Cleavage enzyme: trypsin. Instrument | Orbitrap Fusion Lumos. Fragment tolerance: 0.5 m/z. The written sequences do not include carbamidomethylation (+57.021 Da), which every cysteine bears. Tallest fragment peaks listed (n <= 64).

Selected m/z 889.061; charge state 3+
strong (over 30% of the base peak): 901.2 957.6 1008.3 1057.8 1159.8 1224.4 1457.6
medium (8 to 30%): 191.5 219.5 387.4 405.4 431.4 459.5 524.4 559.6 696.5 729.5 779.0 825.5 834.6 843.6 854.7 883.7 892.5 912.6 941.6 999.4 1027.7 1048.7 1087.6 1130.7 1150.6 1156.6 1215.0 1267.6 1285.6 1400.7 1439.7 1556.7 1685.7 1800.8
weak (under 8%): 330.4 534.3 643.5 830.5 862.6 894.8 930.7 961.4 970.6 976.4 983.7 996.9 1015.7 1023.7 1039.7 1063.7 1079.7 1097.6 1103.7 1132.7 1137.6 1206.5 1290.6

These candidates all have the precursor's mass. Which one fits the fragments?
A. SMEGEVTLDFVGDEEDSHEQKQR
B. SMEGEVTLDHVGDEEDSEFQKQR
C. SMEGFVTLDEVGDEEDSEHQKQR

(C)

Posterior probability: 0.99
Fragment matches: {"431.4": "y3+", "524.4": "a5+", "534.3": "b5-H2O+", "643.5": "y10++", "696.5": "y5+", "729.5": "y12++", "779.0": "y13++", "825.5": "y6+", "834.6": "y14-H2O++", "843.6": "y14++", "901.2": "y15++", "912.6": "y7+", "957.6": "y16++", "976.4": "b18-H2O++", "1008.3": "y17++", "1027.7": "y8+", "1048.7": "y18-H2O++", "1057.8": "y18++", "1150.6": "y20-H2O++", "1156.6": "y9+", "1159.8": "y20++", "1224.4": "y21++", "1267.6": "y10-H2O+", "1285.6": "y10+", "1400.7": "y11+", "1439.7": "y12-H2O+", "1457.6": "y12+", "1556.7": "y13+", "1685.7": "y14+", "1800.8": "y15+"}